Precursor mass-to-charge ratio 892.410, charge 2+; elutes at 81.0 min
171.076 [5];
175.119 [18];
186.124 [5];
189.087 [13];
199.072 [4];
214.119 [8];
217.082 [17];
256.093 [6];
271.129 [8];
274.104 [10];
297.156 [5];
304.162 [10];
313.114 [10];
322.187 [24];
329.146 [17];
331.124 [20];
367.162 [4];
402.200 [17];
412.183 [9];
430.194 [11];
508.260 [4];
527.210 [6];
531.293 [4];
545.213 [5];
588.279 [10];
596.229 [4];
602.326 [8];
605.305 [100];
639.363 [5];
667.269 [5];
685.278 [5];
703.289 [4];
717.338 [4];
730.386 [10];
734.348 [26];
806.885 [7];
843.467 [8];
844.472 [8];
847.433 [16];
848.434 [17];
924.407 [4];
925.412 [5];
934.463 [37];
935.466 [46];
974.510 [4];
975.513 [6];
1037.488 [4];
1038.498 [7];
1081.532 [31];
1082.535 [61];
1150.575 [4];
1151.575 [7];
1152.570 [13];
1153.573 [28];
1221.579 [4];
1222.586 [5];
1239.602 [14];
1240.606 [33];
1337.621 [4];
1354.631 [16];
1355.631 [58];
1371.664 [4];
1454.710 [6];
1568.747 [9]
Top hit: SEGGVDSAFSLEPGEFR - 99%
Formula: C77H114N20O29; Theoretical neutral mass: 1782.8061 Da; Matched intensity: 55%; Cleavages seen: 13 of 16; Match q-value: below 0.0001; Source protein: N-acetylneuraminate synthase (Pden_3556, A1B7Y2); Location: 245-261; Neutral mass: 1782.805 Da; Stretches of unproven order: S1-E2, P13-E15
Fragment matches: 175.119 y1, 189.087 a2, 199.072 b2-H2O, 214.119 internal GGV, 217.082 b2, 256.093 b3-H2O, 274.104 b3, 313.114 b4-H2O, 322.187 y2, 329.146 internal GGVD, 331.124 b4, 402.200 a5, 412.183 b5-H2O, 430.194 b5, 527.210 b6-H2O, 588.279 y5-NH3, 605.305 y5, 685.278 b8-H2O, 703.289 b8, 734.348 y6, 847.433 y7, 848.434 y7 13C, 934.463 y8, 1081.532 y9, 1152.570 y10, 1222.586 y11-NH3, 1239.602 y11, 1354.631 y12
Apparently also in the isolation window: FLIHQPSGGIGGTSTDMMIQAEQVR, charge 3, m/z 891.77; its peaks: 531.293 y4, 602.326 y5, 639.363 b5, 730.386 y6, 843.467 y7, 974.510 y8

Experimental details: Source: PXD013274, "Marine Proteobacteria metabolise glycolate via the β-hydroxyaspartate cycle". The material is from Paracoccus denitrificans PD1222. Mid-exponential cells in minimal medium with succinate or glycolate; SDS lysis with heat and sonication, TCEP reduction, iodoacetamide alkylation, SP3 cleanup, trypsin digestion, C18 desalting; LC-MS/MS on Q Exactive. Recorded for this sample: strain: PD1222; material: cells; time: mid-exponential phase; extract: SDS lysate, tryptic peptides (SP3). Proteolysis: trypsin. Mass spectrometer used: Q Exactive.